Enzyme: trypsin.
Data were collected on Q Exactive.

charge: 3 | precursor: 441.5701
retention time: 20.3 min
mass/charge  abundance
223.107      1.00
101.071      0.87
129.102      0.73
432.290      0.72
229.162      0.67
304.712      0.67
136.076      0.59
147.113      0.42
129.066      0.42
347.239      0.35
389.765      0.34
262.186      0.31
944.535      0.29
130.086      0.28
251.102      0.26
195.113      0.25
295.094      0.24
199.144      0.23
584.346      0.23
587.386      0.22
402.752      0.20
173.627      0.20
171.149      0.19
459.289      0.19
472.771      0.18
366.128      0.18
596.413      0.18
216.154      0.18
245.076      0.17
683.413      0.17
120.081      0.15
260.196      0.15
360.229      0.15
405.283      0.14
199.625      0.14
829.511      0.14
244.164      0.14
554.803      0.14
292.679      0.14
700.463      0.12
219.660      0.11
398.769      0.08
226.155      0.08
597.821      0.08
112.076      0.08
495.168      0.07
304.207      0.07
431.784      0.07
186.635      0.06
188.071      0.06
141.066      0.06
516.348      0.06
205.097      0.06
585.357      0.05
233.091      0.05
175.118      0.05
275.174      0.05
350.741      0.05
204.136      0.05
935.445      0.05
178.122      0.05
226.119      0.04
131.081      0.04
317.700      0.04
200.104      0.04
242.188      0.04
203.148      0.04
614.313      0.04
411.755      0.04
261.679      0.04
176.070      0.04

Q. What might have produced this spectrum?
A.
#1 GASYDEIKQAIK - 99%

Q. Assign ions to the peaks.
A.
ion	m/z
a2	101.071
y1-H2O	129.102
imm Y	136.076
y1	147.113
b2	129.066
y8	944.535
y1-NH3	130.086
y5	587.386
y4	459.289
y8^2	472.771
int SYD	366.128
y2	260.196
y7	829.511
y6	700.463
y10^2	597.821
int SYDE	495.168
y6^2	350.741